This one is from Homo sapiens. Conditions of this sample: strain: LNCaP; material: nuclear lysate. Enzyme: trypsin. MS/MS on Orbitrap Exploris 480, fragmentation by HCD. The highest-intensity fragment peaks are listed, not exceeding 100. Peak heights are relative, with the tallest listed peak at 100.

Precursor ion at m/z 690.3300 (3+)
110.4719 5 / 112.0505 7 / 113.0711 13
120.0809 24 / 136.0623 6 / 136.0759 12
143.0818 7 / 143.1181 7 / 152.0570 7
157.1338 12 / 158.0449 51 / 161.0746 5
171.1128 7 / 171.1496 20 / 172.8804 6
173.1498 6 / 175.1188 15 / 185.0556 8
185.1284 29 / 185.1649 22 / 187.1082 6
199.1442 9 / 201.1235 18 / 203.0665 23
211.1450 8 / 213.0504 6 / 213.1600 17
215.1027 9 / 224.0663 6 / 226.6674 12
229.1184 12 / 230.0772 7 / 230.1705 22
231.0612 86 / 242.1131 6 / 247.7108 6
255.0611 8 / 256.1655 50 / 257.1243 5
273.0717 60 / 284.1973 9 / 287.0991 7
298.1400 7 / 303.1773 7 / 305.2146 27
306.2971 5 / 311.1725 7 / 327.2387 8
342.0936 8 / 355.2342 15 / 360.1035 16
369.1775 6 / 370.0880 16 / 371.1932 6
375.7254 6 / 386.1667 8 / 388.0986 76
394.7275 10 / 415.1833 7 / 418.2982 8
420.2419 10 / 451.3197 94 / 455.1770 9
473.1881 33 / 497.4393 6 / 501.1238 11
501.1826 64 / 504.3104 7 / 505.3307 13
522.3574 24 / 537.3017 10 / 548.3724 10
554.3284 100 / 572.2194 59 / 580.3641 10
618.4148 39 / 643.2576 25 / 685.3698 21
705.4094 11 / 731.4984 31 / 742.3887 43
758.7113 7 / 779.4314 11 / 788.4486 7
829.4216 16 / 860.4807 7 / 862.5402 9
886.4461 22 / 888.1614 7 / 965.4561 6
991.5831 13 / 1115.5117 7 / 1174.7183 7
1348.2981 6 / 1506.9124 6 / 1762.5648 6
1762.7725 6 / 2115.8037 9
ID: [Acetyl]-DDDIAALVVDNGSGMCK[TMTpro]
Est. probability: 99%
Modified residues: acetylation on the N-terminus and a TMTpro tag on K17; Molecular formula: C79[13C]7H142N20[15N]2O32S2; Bonds covered: 13 of 16; Source protein: Actin, cytoplasmic 1 (ACTB, P60709); Position in protein: 2-18; Order not fixed by the main ion series: L7-V9, D10-N11
Peak labels: 554.33 y2 | 451.32 y1 | 231.06 internal DD | 388.10 b3 | 501.18 b4 | 273.07 b2 | 572.22 b5 | 158.04 b1 | 256.17 internal IAA | 742.39 y4 | 473.19 a4 | 185.13 internal IA | 305.21 cleaved tag | 643.26 b6 | 203.07 internal DD-28 | 886.45 y6 | 185.16 internal LV-28 | 685.37 y3 | 171.15 internal VV-28 | 201.12 internal DI-28 | 213.16 internal LV | 360.10 a3 | 829.42 y5 | 370.09 b3-18 | 355.23 internal AALV | 229.12 internal DI | 157.13 internal IA-28 | 537.30 y2-17 | 215.10 internal VD | 284.20 internal ALV | 199.14 internal VV | 386.17 internal VDNG | 255.06 b2-18 | 143.08 internal AA | 1115.51 y8 | 230.08 internal DN | 287.10 internal DNG | 415.18 internal DDIA | 371.19 internal DIAA | 187.11 internal VD-28